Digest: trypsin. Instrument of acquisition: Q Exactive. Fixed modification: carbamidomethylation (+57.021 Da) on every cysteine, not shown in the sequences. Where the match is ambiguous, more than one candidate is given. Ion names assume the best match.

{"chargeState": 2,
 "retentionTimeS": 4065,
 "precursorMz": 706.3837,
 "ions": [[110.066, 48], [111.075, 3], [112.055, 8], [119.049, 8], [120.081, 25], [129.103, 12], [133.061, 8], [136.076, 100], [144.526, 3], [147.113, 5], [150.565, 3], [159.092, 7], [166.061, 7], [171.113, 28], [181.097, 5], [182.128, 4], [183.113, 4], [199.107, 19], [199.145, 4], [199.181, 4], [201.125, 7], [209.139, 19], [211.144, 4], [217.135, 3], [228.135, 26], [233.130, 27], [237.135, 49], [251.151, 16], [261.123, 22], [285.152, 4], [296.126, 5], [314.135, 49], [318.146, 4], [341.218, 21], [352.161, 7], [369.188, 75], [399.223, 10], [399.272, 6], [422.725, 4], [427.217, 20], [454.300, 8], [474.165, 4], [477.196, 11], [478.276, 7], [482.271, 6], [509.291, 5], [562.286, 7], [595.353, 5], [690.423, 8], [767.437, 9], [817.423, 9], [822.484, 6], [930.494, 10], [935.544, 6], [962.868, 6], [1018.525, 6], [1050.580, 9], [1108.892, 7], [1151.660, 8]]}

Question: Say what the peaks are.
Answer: y1 (133.06), Y immonium (136.08), a2 (233.13), b2 (261.12), internal PTD-H2O (296.13), internal PTD (314.14), internal ILN (341.22), y3-NH3 (352.16), y3 (369.19), internal PTDI (427.22), internal ILNL (454.30), b4 (477.20), internal NLIH (478.28), y4 (482.27), y5 (595.35), y7 (822.48), b8 (930.49), y9 (1050.58), y10 (1151.66)

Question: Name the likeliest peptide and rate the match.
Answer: YPTDILNLIHVN (prob. 99%)

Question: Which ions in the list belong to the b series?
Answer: b2, b4 and b8.

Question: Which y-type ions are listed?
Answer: y1, y3, y4, y5, y7, y9 and y10.

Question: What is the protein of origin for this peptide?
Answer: phosphoglycolate phosphatase (TPE_0984, S5ZTL3, Treponema pedis), residues 221 to 232.

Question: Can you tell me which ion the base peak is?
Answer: m/z 136.076 is identified as Y immonium, representing the immonium ion of tyrosine.